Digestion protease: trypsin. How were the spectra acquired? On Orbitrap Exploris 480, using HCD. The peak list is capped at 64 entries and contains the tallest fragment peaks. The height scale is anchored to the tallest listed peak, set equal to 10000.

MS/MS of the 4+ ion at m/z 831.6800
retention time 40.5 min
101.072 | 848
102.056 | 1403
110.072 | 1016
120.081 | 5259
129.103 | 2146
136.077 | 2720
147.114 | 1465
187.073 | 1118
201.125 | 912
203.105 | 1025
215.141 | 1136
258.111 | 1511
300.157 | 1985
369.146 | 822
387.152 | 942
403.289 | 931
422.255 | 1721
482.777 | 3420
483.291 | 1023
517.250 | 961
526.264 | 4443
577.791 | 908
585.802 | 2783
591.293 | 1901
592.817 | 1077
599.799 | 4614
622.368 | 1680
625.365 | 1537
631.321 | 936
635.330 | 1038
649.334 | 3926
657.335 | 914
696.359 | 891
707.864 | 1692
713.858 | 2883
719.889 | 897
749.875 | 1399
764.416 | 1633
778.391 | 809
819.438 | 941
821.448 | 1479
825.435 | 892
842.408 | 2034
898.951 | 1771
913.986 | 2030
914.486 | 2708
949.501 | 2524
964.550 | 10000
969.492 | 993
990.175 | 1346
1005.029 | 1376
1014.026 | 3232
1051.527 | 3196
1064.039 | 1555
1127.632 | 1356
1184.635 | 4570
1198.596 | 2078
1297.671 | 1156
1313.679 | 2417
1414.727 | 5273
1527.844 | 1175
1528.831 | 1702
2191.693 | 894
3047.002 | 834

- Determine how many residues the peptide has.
  Residue count: 30.

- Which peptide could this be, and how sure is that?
  - GKHVTVQEGDFVEAGELLTEGYPELHDILK	0.99

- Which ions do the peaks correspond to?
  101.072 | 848 immonium Q
102.056 | 1403 immonium E
110.072 | 1016 immonium H
120.081 | 5259 immonium F
129.103 | 2146 y1-H2O
136.077 | 2720 immonium Y
147.114 | 1465 y1
187.073 | 1118 internal EG
201.125 | 912 internal VT
203.105 | 1025 ?
215.141 | 1136 internal LT
258.111 | 1511 internal QE
300.157 | 1985 internal VEA
369.146 | 822 ?
387.152 | 942 internal EAGE
403.289 | 931 ?
422.255 | 1721 b4
482.777 | 3420 y8^2+
483.291 | 1023 ?
517.250 | 961 b10-H2O^2+
526.264 | 4443 b10^2+
577.791 | 908 ?
585.802 | 2783 ?
591.293 | 1901 b11-NH3^2+
592.817 | 1077 y10^2+
599.799 | 4614 b11^2+
622.368 | 1680 b6
625.365 | 1537 y5
631.321 | 936 ?
635.330 | 1038 ?
649.334 | 3926 b12^2+
657.335 | 914 y11^2+
696.359 | 891 ?
707.864 | 1692 y12^2+
713.858 | 2883 b13^2+
719.889 | 897 ?
749.875 | 1399 ?
764.416 | 1633 y13^2+
778.391 | 809 ?
819.438 | 941 ?
821.448 | 1479 ?
825.435 | 892 ?
842.408 | 2034 b16^2+
898.951 | 1771 b17^2+
913.986 | 2030 y16^2+
914.486 | 2708 y16^2+ 13C
949.501 | 2524 y17^2+
964.550 | 10000 y8
969.492 | 993 ?
990.175 | 1346 ?
1005.029 | 1376 y18-H2O^2+
1014.026 | 3232 y18^2+
1051.527 | 3196 b10
1064.039 | 1555 ?
1127.632 | 1356 y9
1184.635 | 4570 y10
1198.596 | 2078 b11
1297.671 | 1156 b12
1313.679 | 2417 y11
1414.727 | 5273 y12
1527.844 | 1175 ?
1528.831 | 1702 ?
2191.693 | 894 ?
3047.002 | 834 ?

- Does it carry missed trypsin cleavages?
  The count is 1, after K2.